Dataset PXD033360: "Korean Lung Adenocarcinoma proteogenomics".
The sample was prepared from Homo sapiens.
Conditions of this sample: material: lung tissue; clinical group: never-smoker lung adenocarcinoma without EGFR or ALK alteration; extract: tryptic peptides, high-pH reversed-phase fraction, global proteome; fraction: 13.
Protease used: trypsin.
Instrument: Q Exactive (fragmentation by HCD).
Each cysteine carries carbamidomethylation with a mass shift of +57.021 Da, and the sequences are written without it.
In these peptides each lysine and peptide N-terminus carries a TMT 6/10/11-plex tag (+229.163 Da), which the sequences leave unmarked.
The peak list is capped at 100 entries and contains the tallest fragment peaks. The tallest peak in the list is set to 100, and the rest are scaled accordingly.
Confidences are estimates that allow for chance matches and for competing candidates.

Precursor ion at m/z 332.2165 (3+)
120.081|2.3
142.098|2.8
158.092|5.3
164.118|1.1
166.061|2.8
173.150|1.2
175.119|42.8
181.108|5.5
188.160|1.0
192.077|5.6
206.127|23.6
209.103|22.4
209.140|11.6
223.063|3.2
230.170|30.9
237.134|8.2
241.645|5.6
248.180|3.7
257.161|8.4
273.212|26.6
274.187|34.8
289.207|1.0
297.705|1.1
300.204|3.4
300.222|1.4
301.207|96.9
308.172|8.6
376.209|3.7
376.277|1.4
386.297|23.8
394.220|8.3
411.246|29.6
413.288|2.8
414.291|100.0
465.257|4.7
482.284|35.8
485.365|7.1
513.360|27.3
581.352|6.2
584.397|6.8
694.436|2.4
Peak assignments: 414.291: b2 | 301.207: b1 | 175.119: y1 | 482.284: y4 | 274.187: y2 | 230.170: intact tag | 411.246: y3 | 513.360: b3 | 273.212: a1 | 386.297: a2 | 206.127: y3²⁺ | 209.103: AH internal | 209.140: HV-CO internal | 308.172: VAH internal | 257.161: y2-NH3 | 394.220: y3-NH3 | 237.134: HV internal | 485.365: a3 | 584.397: b4 | 581.352: y5 | 241.645: y4²⁺ | 181.108: AH-CO internal | 158.092: y1-NH3 | 465.257: y4-NH3 | 694.436: y6
Plausible peptides:
#1 ALVAHVR (confident)
Calculated mass: 993.6286 Da; Backbone bonds with an ion: 6 of 6; Organism: Homo sapiens; Order not shown by the fragments: none